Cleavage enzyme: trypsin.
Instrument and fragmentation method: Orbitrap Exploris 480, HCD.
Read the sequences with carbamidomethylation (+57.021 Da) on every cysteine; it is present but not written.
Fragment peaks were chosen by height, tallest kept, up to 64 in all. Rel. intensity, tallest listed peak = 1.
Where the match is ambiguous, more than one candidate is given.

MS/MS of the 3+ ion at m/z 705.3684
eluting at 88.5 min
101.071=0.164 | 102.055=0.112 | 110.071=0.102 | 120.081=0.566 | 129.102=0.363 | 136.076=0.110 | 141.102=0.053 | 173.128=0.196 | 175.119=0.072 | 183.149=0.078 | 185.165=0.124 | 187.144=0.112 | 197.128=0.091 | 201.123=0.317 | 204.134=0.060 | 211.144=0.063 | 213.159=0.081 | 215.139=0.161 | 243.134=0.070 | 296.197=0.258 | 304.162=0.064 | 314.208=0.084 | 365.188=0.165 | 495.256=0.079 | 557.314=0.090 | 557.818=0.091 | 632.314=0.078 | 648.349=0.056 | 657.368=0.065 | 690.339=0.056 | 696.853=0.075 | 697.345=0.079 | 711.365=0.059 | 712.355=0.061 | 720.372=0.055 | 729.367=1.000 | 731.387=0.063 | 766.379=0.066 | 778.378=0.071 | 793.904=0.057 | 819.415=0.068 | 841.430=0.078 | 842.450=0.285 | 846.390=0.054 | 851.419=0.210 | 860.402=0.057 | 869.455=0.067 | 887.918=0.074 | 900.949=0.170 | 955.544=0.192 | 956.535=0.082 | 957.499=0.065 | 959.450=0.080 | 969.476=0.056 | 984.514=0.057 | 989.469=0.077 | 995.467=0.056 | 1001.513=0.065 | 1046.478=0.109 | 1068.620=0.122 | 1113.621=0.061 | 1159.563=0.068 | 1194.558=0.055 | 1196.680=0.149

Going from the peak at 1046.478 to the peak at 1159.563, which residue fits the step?
Observed difference: 113.085. Matching residue: leucine or isoleucine (L/I). Residue mass: 113.084.

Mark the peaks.
- y4, 495.256
- y5, 632.314
- y6, 729.367
- y6^2, 365.188
- y7, 842.450
- y8, 955.544
- y9, 1068.620
- y11, 1196.680
- y14^2, 793.904
- y15^2, 851.419
- y16^2, 900.949
- y17^2, 957.499
- b2, 201.123
- b3, 314.208
- b10, 1046.478
- b11, 1159.563
- y1-H2O, 129.102
- y6-H2O, 711.365
- y15-CH4SO^2, 819.415
- b3-H2O, 296.197
- a2, 173.128
- internal LP-CO, 183.149
- internal IV-CO, 185.165
- internal LP, 211.144
- internal IV, 213.159
- Imm-E, 102.055
- Imm-H, 110.071
- Imm-F, 120.081

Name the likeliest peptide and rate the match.
- LSIVDM(+15.99)NEGALLLPHFNSK - 0.99